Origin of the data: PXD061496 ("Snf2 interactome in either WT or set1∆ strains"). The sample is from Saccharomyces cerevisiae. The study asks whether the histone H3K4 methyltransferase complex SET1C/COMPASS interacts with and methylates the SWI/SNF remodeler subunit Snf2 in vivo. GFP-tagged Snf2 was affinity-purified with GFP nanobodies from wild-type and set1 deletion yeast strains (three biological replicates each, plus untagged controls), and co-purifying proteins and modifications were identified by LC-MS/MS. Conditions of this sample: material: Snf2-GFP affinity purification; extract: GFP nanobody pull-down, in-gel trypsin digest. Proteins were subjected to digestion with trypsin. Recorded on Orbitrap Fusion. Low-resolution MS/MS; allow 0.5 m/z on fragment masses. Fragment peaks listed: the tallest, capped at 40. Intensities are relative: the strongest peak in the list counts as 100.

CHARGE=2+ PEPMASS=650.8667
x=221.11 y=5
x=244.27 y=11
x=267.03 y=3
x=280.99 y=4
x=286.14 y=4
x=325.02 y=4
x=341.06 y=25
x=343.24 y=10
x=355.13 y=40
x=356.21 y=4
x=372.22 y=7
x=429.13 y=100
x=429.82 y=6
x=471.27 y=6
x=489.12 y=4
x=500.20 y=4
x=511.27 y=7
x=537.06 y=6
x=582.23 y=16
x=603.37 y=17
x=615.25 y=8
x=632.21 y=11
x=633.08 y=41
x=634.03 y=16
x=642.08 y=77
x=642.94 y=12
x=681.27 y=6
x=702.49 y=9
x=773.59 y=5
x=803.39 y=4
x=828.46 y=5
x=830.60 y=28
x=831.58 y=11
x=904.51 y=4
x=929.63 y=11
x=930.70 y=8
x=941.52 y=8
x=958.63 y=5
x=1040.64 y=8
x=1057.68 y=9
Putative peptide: QGE[+57.0215]VGAVFIVPK
Estimated probability: 65%
Other possibilities: [+57.0215]-QGEVGAVFIVPK (confidence 10%); none of these (confidence 25%)
Precursor neutral mass: 1299.719 Da
Peak labels for the first candidate: 244.27: y2 | 343.24: y3 | 355.13: b3-NH3 | 356.21: b3-NH3 iso1 | 372.22: b3 | 471.27: b4 | 500.20: a5 | 511.27: b5-NH3 | 582.23: b6-NH3 | 603.37: y5 | 642.08: precursor-H2O++ | 681.27: b7-NH3 | 702.49: y6 | 773.59: y7 | 828.46: b8-NH3 | 830.60: y8 | 831.58: y8 iso1 | 929.63: y9 | 930.70: y9 iso1 | 941.52: b9-NH3 | 958.63: b9 | 1040.64: b10-NH3 | 1057.68: b10